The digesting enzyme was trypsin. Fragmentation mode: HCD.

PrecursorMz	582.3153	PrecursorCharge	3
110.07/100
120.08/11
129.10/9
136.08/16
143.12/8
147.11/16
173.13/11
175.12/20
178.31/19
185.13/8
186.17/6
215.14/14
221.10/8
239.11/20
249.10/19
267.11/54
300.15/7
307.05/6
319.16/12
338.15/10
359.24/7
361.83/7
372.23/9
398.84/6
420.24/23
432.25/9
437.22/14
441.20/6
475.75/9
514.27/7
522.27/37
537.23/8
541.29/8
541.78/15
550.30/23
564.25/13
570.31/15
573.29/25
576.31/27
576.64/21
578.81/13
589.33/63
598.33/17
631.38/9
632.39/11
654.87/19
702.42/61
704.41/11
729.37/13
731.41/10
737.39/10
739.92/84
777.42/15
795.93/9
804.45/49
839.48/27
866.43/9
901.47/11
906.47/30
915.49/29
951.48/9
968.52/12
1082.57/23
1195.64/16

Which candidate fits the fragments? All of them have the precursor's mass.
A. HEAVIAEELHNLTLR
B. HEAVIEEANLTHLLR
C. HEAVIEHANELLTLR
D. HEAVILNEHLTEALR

Best fit: D
The b and y ion matches total 12 for A, 12 for B, 12 for C and 24 for D.

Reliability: high, 99%
Assigned peaks:
175.12,y1+ +R
359.24,y3+ +AL
589.33,y5+ +TE
702.42,y6+ +L
839.48,y7+ +H
420.24,y7++
968.52,y8+ +E
1082.57,y9+ +N
541.78,y9++
1195.64,y10+ +L
598.33,y10++
654.87,y11++ +I
704.41,y12++ +V
739.92,y13++ +A
804.45,y14++ +E
267.11,b2+ +HE
338.15,b3+ +A
437.22,b4+ +V
550.30,b5+ +I
777.42,b7+ +LN
906.47,b8+ +E
522.27,b9++ +H
578.81,b10++ +L
729.37,b13++ +TEA
951.48,y8-NH3+
475.75,y8-H2O++
731.41,y13-NH3++
795.93,y14-NH3++
249.10,b2-H2O+
239.11,a2+
576.31,p-H2O+++
576.64,p-NH3+++
185.13,AL internal
215.14,LT internal
300.15,EAV internal
110.07,imm(H)